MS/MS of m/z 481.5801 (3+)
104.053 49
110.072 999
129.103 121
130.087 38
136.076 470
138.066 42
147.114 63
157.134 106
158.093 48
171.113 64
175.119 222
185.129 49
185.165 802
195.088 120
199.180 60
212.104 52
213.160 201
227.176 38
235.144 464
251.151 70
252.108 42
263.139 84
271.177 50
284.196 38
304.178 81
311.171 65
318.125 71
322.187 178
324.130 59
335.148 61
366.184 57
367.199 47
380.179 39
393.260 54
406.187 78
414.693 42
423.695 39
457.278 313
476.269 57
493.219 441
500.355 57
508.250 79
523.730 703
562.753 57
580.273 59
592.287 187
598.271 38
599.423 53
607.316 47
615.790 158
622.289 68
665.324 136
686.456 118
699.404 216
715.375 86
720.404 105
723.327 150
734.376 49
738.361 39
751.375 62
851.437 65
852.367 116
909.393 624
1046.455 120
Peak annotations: 175.119 (y1 +R) | 335.148 (y2 +C(+57.02)) | 406.187 (y3 +A) | 493.219 (y4 +S) | 592.287 (y5 +V) | 723.327 (y6 +M) | 852.367 (y7 +E) | 909.393 (y8 +G) | 1046.455 (y9 +H) | 523.730 (y9++) | 580.273 (y10++ +L) | 615.790 (y11++ +A) | 665.324 (y12++ +V) | 213.160 (b2 +IV) | 284.196 (b3 +A) | 720.404 (b7) | 851.437 (b8 +M) | 158.093 (y1-NH3) | 318.125 (y2-NH3) | 185.165 (a2) | 157.134 (internal AL-CO) | 171.113 (internal VA) | 185.129 (internal AL) | 195.088 (internal HG) | 251.151 (internal LH) | 322.187 (internal ALH) | 324.130 (internal HGE) | 104.053 (imm. M) | 110.072 (imm. H)
Interpretation: IVALHGEMVSAC(+57.02)R (prob. 99%)
Mods: carbamidomethylation on C12
Elemental formula: C60H103N19O18S2
Theoretical neutral mass: 1441.7170 Da
Intensity explained: 65%
Backbone bonds with an ion: 12 of 12
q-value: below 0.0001
Source protein: Transcriptional regulator, GntR family (Pden_3206, A1B6Z3)
Organism: Paracoccus denitrificans
Order not shown by the fragments: none

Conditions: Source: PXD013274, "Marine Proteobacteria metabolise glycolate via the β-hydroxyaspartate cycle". Derived from Paracoccus denitrificans PD1222. Sample conditions: strain: PD1222; material: cells; time: mid-exponential phase; extract: SDS lysate, tryptic peptides (SP3). Cleaved with trypsin. Spectra were acquired on Q Exactive.